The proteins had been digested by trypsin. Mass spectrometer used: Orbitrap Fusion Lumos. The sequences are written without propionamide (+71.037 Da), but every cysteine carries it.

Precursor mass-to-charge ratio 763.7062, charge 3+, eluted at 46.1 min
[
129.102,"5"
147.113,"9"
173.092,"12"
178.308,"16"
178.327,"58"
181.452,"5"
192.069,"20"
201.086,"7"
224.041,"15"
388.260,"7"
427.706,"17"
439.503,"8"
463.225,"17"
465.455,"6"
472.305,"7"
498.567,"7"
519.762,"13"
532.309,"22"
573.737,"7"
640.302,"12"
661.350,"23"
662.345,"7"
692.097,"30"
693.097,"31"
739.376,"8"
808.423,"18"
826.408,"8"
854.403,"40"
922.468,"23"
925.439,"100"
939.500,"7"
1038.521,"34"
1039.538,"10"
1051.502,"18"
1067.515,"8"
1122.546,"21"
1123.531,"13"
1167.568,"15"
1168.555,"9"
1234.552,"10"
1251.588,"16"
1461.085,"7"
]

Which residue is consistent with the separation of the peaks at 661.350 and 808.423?
Here the gap is 147.073, a match for phenylalanine (F) with its residue mass of 147.068.

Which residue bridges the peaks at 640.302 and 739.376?
A gap of 99.074 fits valine (V), residue mass 99.068.

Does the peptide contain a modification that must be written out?
No, nothing to report.

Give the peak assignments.
147.113 is y1 | 388.260 is y4 | 532.309 is y6 | 661.350 is y7 | 808.423 is y8 | 922.468 is y9 | 1051.502 is y10 | 1122.546 is y11 | 1251.588 is y12 | 640.302 is b6 | 739.376 is b7 | 854.403 is b8 | 427.706 is b8(2+) | 925.439 is b9 | 463.225 is b9(2+) | 1038.521 is b10 | 519.762 is b10(2+) | 1167.568 is b11 | 129.102 is y1-H2O | 1234.552 is y12-NH3 | 826.408 is a8 | 173.092 is internal EA-CO | 201.086 is internal EA

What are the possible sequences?
* RPPSSDVDAIEAENFESGGALK (confidence 99%)

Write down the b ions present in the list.
b6, b7, b8, b9, b10 and b11.

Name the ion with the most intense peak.
mz=925.439; ion=b9; description=the first 9 residues (RPPSSDVDA), charge 1+